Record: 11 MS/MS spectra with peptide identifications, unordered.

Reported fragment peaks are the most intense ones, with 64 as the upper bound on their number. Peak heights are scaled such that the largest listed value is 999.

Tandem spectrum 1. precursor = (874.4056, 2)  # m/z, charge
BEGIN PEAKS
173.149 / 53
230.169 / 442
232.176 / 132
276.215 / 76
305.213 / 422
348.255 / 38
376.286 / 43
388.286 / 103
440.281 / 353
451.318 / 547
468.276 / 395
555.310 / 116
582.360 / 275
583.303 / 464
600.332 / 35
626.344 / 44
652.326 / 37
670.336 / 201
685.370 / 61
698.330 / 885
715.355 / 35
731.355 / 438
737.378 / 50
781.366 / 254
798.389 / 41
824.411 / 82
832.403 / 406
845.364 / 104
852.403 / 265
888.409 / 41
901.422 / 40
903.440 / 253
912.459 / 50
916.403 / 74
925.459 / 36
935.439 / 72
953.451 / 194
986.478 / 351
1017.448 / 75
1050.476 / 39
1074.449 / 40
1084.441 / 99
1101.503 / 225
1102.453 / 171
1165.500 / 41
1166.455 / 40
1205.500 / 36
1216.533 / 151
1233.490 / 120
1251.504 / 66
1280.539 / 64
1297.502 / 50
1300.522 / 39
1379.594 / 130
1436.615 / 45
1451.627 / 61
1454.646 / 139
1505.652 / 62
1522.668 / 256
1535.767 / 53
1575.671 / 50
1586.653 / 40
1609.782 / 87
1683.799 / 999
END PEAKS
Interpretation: [+304.2071]-YDDM[+15.9949]ATC[+45.9877]MK[+304.2071] (90%)
From protein: 14-3-3 protein theta (Ywhaq, P68254)
Neutral mass: 1746.797 Da
Matched peaks: 305.213 (tag ion) | 440.281 (a1) | 451.318 (y1) | 468.276 (b1) | 555.310 (a2) | 582.360 (y2) | 583.303 (b2) | 670.336 (a3) | 698.330 (b3) | 731.355 (y3) | 781.366 (b4-CH4SO) | 832.403 (y4) | 845.364 (b4) | 852.403 (b5-CH4SO) | 888.409 (a5) | 903.440 (y5) | 916.403 (b5) | 953.451 (b6-CH4SO) | 986.478 (y6-CH4SO) | 1017.448 (b6) | 1050.476 (y6) | 1101.503 (y7-CH4SO) | 1102.453 (b7-CH4SO) | 1165.500 (y7) | 1166.455 (b7) | 1216.533 (y8-CH4SO) | 1233.490 (b8-CH4SO) | 1280.539 (y8)

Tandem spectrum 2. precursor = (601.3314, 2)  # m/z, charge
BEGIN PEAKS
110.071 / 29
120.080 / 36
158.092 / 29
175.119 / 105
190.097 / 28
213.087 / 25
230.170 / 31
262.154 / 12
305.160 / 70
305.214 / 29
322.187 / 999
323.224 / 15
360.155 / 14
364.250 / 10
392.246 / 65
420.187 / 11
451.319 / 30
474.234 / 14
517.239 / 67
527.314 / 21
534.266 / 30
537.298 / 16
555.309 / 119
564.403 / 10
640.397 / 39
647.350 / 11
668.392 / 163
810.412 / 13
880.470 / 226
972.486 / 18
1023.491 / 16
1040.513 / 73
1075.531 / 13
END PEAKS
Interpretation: (tmtpro)-SYLPDFR (99%)
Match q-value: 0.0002
From protein: GDP-L-fucose synthase (Gfus, P23591)
Neutral mass: 1200.648 Da
Matched peaks: 120.080 (F immonium) | 158.092 (y1-NH3) | 175.119 (y1) | 213.087 (int PD) | 305.160 (y2-NH3) | 305.214 (tag ion) | 322.187 (y2) | 360.155 (int PDF) | 364.250 (a1) | 392.246 (b1) | 420.187 (y3-NH3) | 517.239 (y4-NH3) | 527.314 (a2) | 534.266 (y4) | 537.298 (b2-H2O) | 555.309 (b2) | 640.397 (a3) | 647.350 (y5) | 668.392 (b3) | 810.412 (y6) | 880.470 (b5)

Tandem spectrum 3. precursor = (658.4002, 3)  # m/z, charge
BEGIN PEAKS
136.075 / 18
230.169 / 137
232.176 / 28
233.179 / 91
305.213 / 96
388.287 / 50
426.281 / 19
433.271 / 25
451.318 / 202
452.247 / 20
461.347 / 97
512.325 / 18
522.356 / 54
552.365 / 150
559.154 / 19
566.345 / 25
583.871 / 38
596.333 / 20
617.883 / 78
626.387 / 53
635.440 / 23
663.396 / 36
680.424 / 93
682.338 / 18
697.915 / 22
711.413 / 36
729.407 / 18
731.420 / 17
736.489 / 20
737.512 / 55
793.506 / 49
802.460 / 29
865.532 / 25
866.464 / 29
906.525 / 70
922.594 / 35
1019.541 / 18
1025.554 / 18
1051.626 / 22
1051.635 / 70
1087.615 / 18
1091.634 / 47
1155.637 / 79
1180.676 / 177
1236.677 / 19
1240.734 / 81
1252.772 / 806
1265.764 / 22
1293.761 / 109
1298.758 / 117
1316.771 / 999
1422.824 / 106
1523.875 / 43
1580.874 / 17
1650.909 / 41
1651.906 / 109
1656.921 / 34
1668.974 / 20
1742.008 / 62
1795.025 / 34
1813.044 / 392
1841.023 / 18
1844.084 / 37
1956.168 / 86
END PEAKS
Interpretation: (tmtpro)-K(tmtpro)NAEELQTK(tmtpro) (99%)
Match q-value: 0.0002
From protein: Apolipoprotein A-IV (Apoa4, P06728)
Neutral mass: 1972.179 Da
Matched peaks: 305.213 (tag ion) | 426.281 (b2^2) | 451.318 (y1) | 552.365 (y2) | 663.396 (y3-NH3) | 680.424 (y3) | 711.413 (b7^2) | 737.512 (b1) | 793.506 (y4) | 922.594 (b3) | 1051.635 (b4) | 1180.676 (b5) | 1236.677 (y8) | 1265.764 (a6) | 1293.761 (b6)

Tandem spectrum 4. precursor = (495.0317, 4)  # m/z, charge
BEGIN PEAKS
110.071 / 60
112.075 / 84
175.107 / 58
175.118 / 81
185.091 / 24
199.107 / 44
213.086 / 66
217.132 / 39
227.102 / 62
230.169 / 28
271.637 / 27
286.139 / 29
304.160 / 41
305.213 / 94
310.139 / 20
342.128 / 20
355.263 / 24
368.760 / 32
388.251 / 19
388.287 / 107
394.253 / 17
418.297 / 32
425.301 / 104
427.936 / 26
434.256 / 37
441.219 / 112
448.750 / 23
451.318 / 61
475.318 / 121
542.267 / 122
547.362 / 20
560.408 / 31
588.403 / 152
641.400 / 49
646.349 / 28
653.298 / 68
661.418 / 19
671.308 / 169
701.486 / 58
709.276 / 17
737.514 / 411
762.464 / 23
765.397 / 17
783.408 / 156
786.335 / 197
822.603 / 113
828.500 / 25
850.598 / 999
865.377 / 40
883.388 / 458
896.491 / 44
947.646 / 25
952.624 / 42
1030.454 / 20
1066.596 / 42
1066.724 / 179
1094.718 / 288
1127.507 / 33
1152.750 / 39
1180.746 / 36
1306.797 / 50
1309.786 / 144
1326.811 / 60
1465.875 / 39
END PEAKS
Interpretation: (tmtpro)-K(tmtpro)LPFPDETHER (99%)
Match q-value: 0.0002
From protein: GPI-anchor transamidase component GPAA1 (Gpaa1, Q9WTK3)
Neutral mass: 1976.098 Da
Matched peaks: 110.071 (H immonium) | 175.118 (y1) | 185.091 (int PD-CO) | 213.086 (int PD) | 271.637 (y4^2) | 304.160 (y2) | 305.213 (tag ion) | 342.128 (int PDE) | 441.219 (y3) | 542.267 (y4) | 653.298 (y5-H2O) | 671.308 (y5) | 709.276 (int PDETHE) | 737.514 (b1) | 786.335 (y6) | 822.603 (a2) | 850.598 (b2) | 865.377 (y7-H2O) | 883.388 (y7) | 947.646 (b3) | 1030.454 (y8) | 1066.724 (a4) | 1094.718 (b4) | 1127.507 (y9) | 1306.797 (b6)

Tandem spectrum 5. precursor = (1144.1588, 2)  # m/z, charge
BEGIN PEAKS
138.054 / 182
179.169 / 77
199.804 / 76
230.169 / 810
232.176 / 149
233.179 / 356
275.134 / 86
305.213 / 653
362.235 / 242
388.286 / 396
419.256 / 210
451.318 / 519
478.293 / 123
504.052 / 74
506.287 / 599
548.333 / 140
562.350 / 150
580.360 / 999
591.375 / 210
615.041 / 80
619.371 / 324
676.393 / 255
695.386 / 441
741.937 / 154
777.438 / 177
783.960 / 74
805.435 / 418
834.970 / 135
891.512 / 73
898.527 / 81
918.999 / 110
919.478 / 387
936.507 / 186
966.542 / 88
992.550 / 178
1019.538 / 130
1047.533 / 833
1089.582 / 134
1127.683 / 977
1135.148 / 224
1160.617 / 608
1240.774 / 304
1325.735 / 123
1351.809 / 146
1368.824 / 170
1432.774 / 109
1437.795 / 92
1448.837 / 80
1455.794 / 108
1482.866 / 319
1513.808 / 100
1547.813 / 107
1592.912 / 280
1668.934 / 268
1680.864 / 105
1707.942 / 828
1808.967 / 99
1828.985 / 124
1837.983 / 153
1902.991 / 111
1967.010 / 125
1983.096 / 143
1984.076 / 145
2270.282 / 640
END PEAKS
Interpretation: (tmtpro)-GGSLGENQIK(tmtpro)DEK(tmtpro) (99%)
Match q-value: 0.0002
From protein: Caldesmon 1 (Cald1, E9QA16)
Neutral mass: 2286.303 Da
Matched peaks: 305.213 (tag ion) | 362.235 (b1) | 419.256 (b2) | 451.318 (y1) | 478.293 (a3) | 506.287 (b3) | 548.333 (int K(tmtpro)D) | 562.350 (y2-H2O) | 580.360 (y2) | 591.375 (a4) | 619.371 (b4) | 676.393 (b5) | 695.386 (y3) | 741.937 (y7^2) | 777.438 (a6) | 805.435 (b6) | 834.970 (y9^2) | 891.512 (y10^2) | 918.999 (b12^2) | 919.478 (b7) | 1019.538 (a8) | 1047.533 (b8) | 1127.683 (y4) | 1135.148 (precursor-H2O^2) | 1160.617 (b9) | 1240.774 (y5) | 1351.809 (y6-NH3) | 1368.824 (y6) | 1482.866 (y7) | 1592.912 (b10) | 1668.934 (y9) | 1707.942 (b11)

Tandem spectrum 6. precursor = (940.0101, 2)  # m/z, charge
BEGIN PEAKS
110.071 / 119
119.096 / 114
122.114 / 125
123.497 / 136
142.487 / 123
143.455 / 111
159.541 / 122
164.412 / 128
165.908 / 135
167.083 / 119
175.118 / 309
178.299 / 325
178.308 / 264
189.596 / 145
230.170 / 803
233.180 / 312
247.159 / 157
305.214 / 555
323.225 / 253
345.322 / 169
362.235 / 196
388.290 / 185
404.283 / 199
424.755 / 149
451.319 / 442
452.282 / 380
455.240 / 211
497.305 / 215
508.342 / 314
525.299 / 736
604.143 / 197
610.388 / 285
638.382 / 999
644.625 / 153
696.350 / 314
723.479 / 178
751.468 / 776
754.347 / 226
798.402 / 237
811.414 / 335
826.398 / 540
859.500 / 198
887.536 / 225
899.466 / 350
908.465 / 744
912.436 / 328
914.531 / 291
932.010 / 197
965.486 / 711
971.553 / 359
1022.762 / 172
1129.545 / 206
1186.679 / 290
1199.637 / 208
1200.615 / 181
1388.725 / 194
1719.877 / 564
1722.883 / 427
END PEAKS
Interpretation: [+304.2071]-GYLLYGPPGC[+45.9877]GK[+304.2071] (90%)
From protein: Mitochondrial chaperone BCS1 (Bcs1l, Q9CZP5)
Neutral mass: 1878.006 Da
Matched peaks: 305.214 (tag ion) | 362.235 (b1) | 451.319 (y1) | 497.305 (a2) | 508.342 (y2) | 525.299 (b2) | 610.388 (a3) | 638.382 (b3) | 696.350 (y4-H2O) | 751.468 (b4) | 811.414 (y5) | 908.465 (y6) | 914.531 (b5) | 965.486 (y7) | 971.553 (b6)

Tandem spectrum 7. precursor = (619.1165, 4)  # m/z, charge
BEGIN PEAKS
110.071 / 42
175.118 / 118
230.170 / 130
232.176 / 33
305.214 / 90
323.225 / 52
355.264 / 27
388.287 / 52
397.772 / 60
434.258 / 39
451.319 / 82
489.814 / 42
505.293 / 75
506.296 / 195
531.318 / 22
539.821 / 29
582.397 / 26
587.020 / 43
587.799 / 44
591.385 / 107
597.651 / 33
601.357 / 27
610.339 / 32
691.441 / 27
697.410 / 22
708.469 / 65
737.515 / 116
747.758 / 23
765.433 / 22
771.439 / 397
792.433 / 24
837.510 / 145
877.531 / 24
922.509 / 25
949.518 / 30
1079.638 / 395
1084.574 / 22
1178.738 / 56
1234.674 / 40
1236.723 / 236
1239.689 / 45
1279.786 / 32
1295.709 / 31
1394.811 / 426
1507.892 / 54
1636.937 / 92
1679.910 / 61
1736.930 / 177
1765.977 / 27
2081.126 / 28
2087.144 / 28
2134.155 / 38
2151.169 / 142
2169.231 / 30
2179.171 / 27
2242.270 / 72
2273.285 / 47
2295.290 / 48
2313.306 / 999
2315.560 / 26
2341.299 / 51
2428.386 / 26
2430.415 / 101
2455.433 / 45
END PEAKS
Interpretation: (tmtpro)-K(tmtpro)GPSTVTDLEETK(tmtpro)R (99%)
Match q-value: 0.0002
From protein: AP-2 complex subunit alpha-2 (Ap2a2, P17427)
Neutral mass: 2472.437 Da
Matched peaks: 175.118 (y1) | 305.214 (tag ion) | 397.772 (b2^2) | 489.814 (b4^2) | 531.318 (y6-H2O^2) | 691.441 (y3-NH3) | 708.469 (y3) | 737.515 (b1) | 837.510 (y4) | 949.518 (y5-NH3) | 1079.638 (y6) | 1178.738 (b6) | 1279.786 (b7) | 1295.709 (y8) | 1394.811 (b8) | 1507.892 (b9) | 1636.937 (b10) | 1679.910 (y12) | 1736.930 (y13) | 1765.977 (b11)

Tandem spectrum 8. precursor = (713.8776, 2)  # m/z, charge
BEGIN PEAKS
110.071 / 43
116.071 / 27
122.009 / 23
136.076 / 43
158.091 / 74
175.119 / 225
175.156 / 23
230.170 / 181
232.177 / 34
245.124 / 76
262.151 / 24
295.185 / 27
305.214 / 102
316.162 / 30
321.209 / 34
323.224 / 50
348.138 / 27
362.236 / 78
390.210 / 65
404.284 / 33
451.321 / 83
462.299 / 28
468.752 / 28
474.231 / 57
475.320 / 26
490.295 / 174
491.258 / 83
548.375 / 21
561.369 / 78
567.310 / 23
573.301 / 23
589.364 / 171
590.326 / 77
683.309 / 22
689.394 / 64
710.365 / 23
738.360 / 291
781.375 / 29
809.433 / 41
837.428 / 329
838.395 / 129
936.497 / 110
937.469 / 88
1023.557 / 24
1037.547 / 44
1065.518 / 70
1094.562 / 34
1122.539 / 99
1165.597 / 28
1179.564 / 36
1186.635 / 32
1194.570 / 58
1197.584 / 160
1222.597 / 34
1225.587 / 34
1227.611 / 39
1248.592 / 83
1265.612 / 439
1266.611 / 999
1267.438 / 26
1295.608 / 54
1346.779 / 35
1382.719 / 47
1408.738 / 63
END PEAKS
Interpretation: [+304.2071]-GQVC[+45.9877]VVTGASR (90%)
From protein: Dehydrogenase/reductase SDR family member 1 (Dhrs1, Q99L04)
Neutral mass: 1425.741 Da
Matched peaks: 158.091 (y1-NH3) | 175.119 (y1) | 245.124 (y2-NH3) | 262.151 (y2) | 305.214 (tag ion) | 316.162 (y3-NH3) | 362.236 (b1) | 390.210 (y4) | 462.299 (a2) | 474.231 (y5-NH3) | 490.295 (b2) | 491.258 (y5) | 561.369 (a3) | 573.301 (y6-NH3) | 589.364 (b3) | 590.326 (y6) | 689.394 (y7) | 710.365 (a4) | 738.360 (b4) | 809.433 (a5) | 837.428 (b5) | 838.395 (y8) | 936.497 (b6) | 937.469 (y9) | 1037.547 (b7) | 1065.518 (y10) | 1094.562 (b8) | 1165.597 (b9)

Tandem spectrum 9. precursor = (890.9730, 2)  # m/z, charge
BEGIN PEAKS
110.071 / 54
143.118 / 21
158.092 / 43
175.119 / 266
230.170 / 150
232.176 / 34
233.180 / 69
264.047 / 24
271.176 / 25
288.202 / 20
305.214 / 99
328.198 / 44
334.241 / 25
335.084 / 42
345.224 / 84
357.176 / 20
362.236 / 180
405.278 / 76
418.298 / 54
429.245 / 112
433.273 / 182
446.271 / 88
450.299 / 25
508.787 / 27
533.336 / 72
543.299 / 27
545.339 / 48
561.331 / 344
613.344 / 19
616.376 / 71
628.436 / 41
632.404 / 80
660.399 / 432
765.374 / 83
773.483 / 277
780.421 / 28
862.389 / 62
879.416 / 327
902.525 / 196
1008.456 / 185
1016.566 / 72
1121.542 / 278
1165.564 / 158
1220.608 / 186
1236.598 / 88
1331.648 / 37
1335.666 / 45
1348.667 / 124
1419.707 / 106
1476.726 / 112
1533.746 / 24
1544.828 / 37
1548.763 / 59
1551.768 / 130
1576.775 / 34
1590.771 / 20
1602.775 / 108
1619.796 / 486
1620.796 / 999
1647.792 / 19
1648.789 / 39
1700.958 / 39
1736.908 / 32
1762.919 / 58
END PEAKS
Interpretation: [+304.2071]-GAQVIENC[+45.9877]AVTGIR (90%)
From protein: Sarcosine dehydrogenase, mitochondrial (Sardh, Q99LB7)
Neutral mass: 1779.931 Da
Matched peaks: 158.092 (y1-NH3) | 175.119 (y1) | 264.047 (int NC[+45.9877]) | 271.176 (y2-NH3) | 288.202 (y2) | 305.214 (tag ion) | 328.198 (y3-NH3) | 334.241 (a1) | 335.084 (int NC[+45.9877]A) | 345.224 (y3) | 357.176 (int IEN) | 362.236 (b1) | 405.278 (a2) | 429.245 (y4-NH3) | 433.273 (b2) | 446.271 (y4) | 533.336 (a3) | 545.339 (y5) | 561.331 (b3) | 616.376 (y6) | 632.404 (a4) | 660.399 (b4) | 765.374 (y7) | 773.483 (b5) | 862.389 (y8-NH3) | 879.416 (y8) | 902.525 (b6) | 1008.456 (y9) | 1016.566 (b7) | 1121.542 (y10) | 1165.564 (b8) | 1220.608 (y11) | 1236.598 (b9) | 1331.648 (y12-NH3) | 1335.666 (b10) | 1348.667 (y12) | 1419.707 (y13)

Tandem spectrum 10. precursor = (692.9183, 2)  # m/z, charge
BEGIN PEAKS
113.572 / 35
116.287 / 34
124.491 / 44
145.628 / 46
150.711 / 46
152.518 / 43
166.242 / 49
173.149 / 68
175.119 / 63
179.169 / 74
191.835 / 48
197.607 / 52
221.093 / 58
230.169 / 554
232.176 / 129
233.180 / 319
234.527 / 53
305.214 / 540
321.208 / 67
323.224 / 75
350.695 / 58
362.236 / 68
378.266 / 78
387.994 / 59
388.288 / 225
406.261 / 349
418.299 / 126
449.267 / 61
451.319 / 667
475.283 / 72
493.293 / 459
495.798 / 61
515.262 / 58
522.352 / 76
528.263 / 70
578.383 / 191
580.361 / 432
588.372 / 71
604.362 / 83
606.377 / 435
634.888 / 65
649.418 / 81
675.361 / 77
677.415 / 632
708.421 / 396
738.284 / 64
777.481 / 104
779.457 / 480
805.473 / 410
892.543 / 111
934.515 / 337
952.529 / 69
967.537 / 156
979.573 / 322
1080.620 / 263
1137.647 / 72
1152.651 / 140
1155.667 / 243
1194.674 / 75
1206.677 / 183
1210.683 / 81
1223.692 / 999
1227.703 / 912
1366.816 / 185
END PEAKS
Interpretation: (tmtpro)-TSLAQEK(tmtpro) (99%)
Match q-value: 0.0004
From protein: Glutamyl aminopeptidase (Enpep, P16406)
Neutral mass: 1383.822 Da
Matched peaks: 305.214 (tag ion) | 378.266 (a1) | 406.261 (b1) | 451.319 (y1) | 475.283 (b2-H2O) | 493.293 (b2) | 578.383 (a3) | 580.361 (y2) | 588.372 (b3-H2O) | 606.377 (b3) | 649.418 (a4) | 677.415 (b4) | 708.421 (y3) | 777.481 (a5) | 779.457 (y4) | 805.473 (b5) | 892.543 (y5) | 934.515 (b6) | 979.573 (y6)

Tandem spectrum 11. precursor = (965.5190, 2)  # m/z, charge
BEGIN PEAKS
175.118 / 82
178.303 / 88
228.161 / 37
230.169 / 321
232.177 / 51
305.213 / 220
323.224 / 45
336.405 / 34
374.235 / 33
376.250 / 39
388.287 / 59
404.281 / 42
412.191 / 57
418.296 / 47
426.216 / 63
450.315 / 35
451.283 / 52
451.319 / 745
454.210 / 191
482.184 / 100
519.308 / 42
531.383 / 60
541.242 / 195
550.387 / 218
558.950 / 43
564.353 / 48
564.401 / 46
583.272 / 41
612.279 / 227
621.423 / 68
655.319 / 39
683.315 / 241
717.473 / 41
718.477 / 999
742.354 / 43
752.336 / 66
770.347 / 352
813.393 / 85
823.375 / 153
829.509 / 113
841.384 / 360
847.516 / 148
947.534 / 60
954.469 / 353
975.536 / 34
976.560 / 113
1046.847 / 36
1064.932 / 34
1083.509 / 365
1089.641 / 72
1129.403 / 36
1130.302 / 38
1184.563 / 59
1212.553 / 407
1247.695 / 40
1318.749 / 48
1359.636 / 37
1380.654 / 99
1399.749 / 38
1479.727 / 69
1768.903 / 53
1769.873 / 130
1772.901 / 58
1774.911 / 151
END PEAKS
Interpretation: [+304.2071]-C[+45.9877]SAASALEEPAVK[+304.2071] (90%)
From protein: Remodeling and spacing factor 1 (Rsf1, E9PWW9)
Neutral mass: 1929.023 Da
Matched peaks: 305.213 (tag ion) | 426.216 (a1) | 451.319 (y1) | 454.210 (b1) | 541.242 (b2) | 550.387 (y2) | 612.279 (b3) | 621.423 (y3) | 655.319 (a4) | 683.315 (b4) | 718.477 (y4) | 742.354 (a5) | 752.336 (b5-H2O) | 770.347 (b5) | 813.393 (a6) | 823.375 (b6-H2O) | 829.509 (y5-H2O) | 841.384 (b6) | 847.516 (y5) | 954.469 (b7) | 976.560 (y6) | 1083.509 (b8) | 1089.641 (y7) | 1184.563 (a9) | 1212.553 (b9) | 1318.749 (y10) | 1380.654 (b11)

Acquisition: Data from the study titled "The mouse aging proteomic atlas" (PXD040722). The sample was prepared from Mus musculus. Enzyme used for proteolysis: trypsin. The instrument used was Orbitrap Fusion Lumos.